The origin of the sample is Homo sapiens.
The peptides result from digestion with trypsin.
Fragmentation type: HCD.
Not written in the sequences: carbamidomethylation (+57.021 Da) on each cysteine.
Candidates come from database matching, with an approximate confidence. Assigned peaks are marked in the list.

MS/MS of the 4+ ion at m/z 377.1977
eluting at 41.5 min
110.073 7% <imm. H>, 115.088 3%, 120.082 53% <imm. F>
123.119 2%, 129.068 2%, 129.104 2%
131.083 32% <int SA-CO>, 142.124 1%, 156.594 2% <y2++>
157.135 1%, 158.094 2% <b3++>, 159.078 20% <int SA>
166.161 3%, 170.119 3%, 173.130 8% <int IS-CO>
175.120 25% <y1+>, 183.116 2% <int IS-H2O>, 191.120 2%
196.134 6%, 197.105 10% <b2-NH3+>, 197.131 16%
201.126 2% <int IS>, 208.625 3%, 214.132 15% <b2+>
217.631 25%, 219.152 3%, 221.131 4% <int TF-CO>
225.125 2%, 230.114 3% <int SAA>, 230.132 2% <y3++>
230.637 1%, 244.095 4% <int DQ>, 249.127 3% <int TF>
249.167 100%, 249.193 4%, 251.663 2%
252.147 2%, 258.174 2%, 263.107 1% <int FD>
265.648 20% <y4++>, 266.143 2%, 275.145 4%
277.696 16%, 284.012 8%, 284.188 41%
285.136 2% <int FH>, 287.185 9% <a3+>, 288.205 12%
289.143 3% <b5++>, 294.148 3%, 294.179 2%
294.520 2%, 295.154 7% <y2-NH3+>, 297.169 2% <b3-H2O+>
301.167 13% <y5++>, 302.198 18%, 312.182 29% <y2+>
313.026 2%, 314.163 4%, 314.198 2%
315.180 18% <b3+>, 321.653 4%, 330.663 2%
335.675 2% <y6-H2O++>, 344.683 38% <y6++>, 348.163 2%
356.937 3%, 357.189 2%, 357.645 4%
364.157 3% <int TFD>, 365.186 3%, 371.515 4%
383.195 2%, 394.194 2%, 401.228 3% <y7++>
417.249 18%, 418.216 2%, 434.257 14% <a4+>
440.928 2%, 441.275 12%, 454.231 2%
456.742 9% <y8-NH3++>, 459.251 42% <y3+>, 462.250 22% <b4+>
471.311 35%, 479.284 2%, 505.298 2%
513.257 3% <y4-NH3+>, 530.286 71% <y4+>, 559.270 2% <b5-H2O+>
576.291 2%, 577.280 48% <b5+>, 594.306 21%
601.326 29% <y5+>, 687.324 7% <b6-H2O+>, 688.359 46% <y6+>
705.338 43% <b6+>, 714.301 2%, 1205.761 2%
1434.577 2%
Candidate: GRTFDQISAAFHR
Confidence: secure, 99%
Formula: C66H100N22O19
Calculated monoisotopic mass: 1504.7535 Da
Precursor mass error: +5.4 ppm
Share of listed intensity explained: 61%
Cleavages seen: 11 of 12
Protein: Solute carrier family 2, facilitated glucose transporter member 4 (SLC2A4, P14672)
Organism: Homo sapiens
Observed mass: 1504.762 Da